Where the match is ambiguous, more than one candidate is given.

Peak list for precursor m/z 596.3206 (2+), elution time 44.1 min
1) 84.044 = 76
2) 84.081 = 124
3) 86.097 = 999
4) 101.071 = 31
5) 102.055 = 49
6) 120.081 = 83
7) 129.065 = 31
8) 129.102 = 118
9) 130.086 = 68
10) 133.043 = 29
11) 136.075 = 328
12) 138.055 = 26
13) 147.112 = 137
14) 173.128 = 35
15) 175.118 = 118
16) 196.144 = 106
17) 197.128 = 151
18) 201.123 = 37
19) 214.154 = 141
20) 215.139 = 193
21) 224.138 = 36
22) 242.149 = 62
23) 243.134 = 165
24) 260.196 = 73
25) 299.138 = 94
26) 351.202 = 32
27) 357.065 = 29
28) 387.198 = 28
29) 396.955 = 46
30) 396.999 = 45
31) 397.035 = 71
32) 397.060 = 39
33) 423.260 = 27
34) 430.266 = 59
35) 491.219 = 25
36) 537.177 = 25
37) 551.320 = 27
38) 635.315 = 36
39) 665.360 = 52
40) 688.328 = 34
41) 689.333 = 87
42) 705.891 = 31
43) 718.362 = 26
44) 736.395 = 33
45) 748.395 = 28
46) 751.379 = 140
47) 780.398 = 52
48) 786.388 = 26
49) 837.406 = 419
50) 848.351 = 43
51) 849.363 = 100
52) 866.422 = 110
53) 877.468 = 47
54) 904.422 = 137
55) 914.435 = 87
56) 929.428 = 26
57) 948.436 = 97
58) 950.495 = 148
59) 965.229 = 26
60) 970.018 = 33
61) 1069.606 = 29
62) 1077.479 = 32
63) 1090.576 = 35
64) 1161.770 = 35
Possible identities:
1. QLLGDNGAYIK 99%
Modified residues: none
Formula: C53H86N14O17
Calculated mass: 1190.6295 Da
Error: -2.4 ppm
Matched intensity: 55%
Cleavages seen: 7 of 10
Protein's organism: Schistosoma mansoni
Order taken from the database: Q1-L2, G4-D5, G7-A8
Annotated peaks:
1) 84.044 = 76 = Q-17 immonium
2) 84.081 = 124 = K-17 immonium
3) 86.097 = 999 = L/I immonium
4) 101.071 = 31 = a1
5) 102.055 = 49 = ?
6) 120.081 = 83 = ?
7) 129.065 = 31 = int. GA
8) 129.102 = 118 = y1-18
9) 130.086 = 68 = y1-17
10) 133.043 = 29 = ?
11) 136.075 = 328 = Y immonium
12) 138.055 = 26 = ?
13) 147.112 = 137 = y1
14) 173.128 = 35 = ?
15) 175.118 = 118 = ?
16) 196.144 = 106 = ?
17) 197.128 = 151 = ?
18) 201.123 = 37 = ?
19) 214.154 = 141 = a2
20) 215.139 = 193 = ?
21) 224.138 = 36 = b2-18
22) 242.149 = 62 = b2
23) 243.134 = 165 = ?
24) 260.196 = 73 = y2
25) 299.138 = 94 = ?
26) 351.202 = 32 = ?
27) 357.065 = 29 = ?
28) 387.198 = 28 = ?
29) 396.955 = 46 = ?
30) 396.999 = 45 = ?
31) 397.035 = 71 = ?
32) 397.060 = 39 = ?
33) 423.260 = 27 = y3
34) 430.266 = 59 = ?
35) 491.219 = 25 = ?
36) 537.177 = 25 = ?
37) 551.320 = 27 = y5
38) 635.315 = 36 = ?
39) 665.360 = 52 = y6
40) 688.328 = 34 = ?
41) 689.333 = 87 = ?
42) 705.891 = 31 = ?
43) 718.362 = 26 = ?
44) 736.395 = 33 = ?
45) 748.395 = 28 = ?
46) 751.379 = 140 = b8-18
47) 780.398 = 52 = ?
48) 786.388 = 26 = ?
49) 837.406 = 419 = y8
50) 848.351 = 43 = ?
51) 849.363 = 100 = ?
52) 866.422 = 110 = ?
53) 877.468 = 47 = ?
54) 904.422 = 137 = ?
55) 914.435 = 87 = b9-18
56) 929.428 = 26 = ?
57) 948.436 = 97 = ?
58) 950.495 = 148 = y9
59) 965.229 = 26 = ?
60) 970.018 = 33 = ?
61) 1069.606 = 29 = ?
62) 1077.479 = 32 = ?
63) 1090.576 = 35 = ?
64) 1161.770 = 35 = ?

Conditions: The sample under study is from Schistosoma mansoni. Sample conditions: material: esophageal fragment of adult worm; time: adult, 45 days after mouse infection. The proteins were cleaved with trypsin. Data acquired on Q Exactive HF.